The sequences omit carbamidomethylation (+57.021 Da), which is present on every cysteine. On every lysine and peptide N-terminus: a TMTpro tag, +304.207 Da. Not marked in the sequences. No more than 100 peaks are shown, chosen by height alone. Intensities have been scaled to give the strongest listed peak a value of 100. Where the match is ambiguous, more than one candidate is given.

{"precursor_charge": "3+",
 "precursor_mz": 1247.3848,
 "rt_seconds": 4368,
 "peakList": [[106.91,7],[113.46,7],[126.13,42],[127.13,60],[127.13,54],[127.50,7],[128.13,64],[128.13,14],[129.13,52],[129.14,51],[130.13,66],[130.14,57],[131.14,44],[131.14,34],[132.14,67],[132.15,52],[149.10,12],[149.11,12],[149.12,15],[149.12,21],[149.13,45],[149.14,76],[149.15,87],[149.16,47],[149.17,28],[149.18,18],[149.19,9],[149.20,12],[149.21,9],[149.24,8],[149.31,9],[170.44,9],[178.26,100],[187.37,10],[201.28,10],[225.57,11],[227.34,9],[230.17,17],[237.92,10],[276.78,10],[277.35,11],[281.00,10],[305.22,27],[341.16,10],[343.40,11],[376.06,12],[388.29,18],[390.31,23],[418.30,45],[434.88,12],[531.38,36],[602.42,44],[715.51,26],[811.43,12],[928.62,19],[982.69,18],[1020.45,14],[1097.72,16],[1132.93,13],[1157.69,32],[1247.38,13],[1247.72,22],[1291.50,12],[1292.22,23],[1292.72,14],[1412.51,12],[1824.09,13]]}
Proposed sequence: IIAINVNDPEAEKFHDIDDVKK [0.90]
Share of listed intensity explained: 57%
Cleavages seen: 8 of 21
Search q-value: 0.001
From protein: Inorganic pyrophosphatase 2, mitochondrial (Ppa2, Q91VM9)
Residues: 199-220
Species: Mus musculus
Order not shown by the fragments: N5-V6, N7-D8, P9-D18, V20-K22
Ion assignments:
tag reporter: 126.13
tag reporter: 127.13
tag reporter: 127.13
tag reporter: 128.13
tag reporter: 128.13
tag reporter: 129.13
tag reporter: 129.14
tag reporter: 130.13
tag reporter: 130.14
tag reporter: 131.14
tag reporter: 131.14
tag reporter: 132.14
tag reporter: 132.15
tag ion: 305.22
a1: 390.31
b1: 418.30
b2: 531.38
b3: 602.42
b4: 715.51
b6: 928.62
y3: 982.69
y4: 1097.72
b8: 1157.69
prec³⁺: 1247.38
prec³⁺ iso1: 1247.72
y14²⁺: 1292.22
y14²⁺ iso1: 1292.72

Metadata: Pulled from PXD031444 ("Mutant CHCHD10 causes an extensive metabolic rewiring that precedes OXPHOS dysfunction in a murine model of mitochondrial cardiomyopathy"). The sample was obtained from Mus musculus. Experimental condition: material: heart. The digestion used trypsin. Run on Orbitrap Fusion Lumos, fragmented with HCD.